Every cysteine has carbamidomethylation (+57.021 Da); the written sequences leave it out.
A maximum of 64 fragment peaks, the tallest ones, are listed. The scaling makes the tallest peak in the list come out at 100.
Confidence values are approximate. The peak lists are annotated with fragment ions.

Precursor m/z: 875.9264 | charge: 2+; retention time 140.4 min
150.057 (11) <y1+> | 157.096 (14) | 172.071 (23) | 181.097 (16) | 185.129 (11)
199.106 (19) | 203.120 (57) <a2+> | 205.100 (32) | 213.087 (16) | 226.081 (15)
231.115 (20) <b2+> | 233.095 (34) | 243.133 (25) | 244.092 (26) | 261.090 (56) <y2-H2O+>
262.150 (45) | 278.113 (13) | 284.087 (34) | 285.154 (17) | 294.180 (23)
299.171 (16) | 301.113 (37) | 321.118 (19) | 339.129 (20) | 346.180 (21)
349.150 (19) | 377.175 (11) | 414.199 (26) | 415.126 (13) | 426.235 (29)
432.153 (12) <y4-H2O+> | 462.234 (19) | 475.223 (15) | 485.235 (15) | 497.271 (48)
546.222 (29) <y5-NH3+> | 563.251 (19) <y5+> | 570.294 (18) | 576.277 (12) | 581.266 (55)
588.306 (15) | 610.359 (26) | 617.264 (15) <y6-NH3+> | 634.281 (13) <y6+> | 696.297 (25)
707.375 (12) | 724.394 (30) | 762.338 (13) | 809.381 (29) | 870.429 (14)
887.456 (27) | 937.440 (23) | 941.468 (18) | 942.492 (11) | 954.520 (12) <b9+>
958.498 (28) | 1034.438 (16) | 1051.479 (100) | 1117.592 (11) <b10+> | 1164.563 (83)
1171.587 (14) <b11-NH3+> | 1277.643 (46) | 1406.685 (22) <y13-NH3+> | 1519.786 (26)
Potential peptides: {"MVPTINAINYALGNEM": "75%", "other": "25%"}

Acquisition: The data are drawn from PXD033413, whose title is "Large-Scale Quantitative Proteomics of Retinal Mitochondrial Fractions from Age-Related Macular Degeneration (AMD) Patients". Derived from Homo sapiens. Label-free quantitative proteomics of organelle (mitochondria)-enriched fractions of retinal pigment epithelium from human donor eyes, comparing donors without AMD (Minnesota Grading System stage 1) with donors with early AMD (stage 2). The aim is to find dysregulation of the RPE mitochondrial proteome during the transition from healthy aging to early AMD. Protease used: trypsin. Note that the instrument was Orbitrap Fusion Lumos.